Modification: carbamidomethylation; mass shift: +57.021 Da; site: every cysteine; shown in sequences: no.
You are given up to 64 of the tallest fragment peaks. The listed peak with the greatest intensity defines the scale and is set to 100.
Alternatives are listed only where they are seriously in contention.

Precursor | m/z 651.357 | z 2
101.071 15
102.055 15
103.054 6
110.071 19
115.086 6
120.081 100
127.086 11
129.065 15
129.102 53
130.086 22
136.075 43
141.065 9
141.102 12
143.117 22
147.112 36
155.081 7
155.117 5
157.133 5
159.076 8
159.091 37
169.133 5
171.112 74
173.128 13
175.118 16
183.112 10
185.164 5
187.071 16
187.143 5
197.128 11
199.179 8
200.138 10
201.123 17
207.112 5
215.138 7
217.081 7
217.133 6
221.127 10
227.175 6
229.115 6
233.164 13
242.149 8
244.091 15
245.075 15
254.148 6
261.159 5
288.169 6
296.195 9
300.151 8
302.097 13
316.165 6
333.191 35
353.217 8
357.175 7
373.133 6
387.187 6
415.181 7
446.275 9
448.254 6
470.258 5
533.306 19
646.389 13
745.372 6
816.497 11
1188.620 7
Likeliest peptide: IGADEGILSLWK
P(correct): 99%
Modifications: none; Chemical formula: C60H96N14O18; Monoisotopic mass: 1300.7027 Da; Explained intensity: 45%; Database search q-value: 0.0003; Residues whose order the peaks leave open: G6-I7
Matched peaks: y1+ +K = 147.112; y2+ +W = 333.191; y3+ +L = 446.275; y4+ +S = 533.306; y5+ +L = 646.389; y7+ +GI = 816.497; y11+ = 1188.620; b2+ +IG = 171.112; b3+ +A = 242.149; b4+ +D = 357.175; y1-H2O+ = 129.102; y1-NH3+ = 130.086; y2-NH3+ = 316.165; a2+ = 143.117; int GAD = 244.091; int DEG = 302.097; int GADE = 373.133; int DEGI = 415.181; E immonium = 102.055; W immonium = 159.091

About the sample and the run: Protease used: trypsin. These are HCD spectra.